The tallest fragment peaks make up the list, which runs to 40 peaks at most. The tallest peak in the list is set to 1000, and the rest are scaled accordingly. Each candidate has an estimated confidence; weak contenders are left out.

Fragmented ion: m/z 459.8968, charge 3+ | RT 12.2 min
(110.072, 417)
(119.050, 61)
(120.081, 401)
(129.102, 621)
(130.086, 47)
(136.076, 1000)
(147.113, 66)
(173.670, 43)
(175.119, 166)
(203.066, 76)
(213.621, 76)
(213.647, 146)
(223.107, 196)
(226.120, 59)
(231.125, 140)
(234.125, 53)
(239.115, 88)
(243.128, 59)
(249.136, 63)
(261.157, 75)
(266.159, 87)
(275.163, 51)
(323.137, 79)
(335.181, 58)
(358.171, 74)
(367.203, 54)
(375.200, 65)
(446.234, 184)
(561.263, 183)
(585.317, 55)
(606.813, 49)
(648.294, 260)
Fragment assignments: 147.113 is y1 +K | 261.157 is y2 +N | 375.200 is y3 +N | 446.234 is y4 +A | 561.263 is y5 +D | 648.294 is y6 +S | 266.159 is b2 +KH | 367.203 is b3 +T | 129.102 is y1-H2O | 130.086 is y1-NH3 | 358.171 is y3-NH3 | 249.136 is b2-NH3 | 275.163 is b5-H2O++ | 203.066 is internal-SD | 239.115 is internal-HT | 110.072 is Imm-H | 136.076 is Imm-Y
Candidate: KHTLSYSDANNK (0.99)
Elemental formula: C58H92N18O21 | Calculated monoisotopic mass: 1376.6684 Da | Share of listed intensity explained: 68% | Backbone bonds with an ion: 8 of 11 | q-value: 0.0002 | Protein: succinate dehydrogenase (DPMN_021450, A0A9D4NM66) | Location: 217-228 | Species: Dreissena polymorpha

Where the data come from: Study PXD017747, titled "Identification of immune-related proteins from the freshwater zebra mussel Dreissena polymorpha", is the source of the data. The material is from Dreissena polymorpha. Digestion of the proteins employed trypsin. Spectrometer: Q Exactive HF.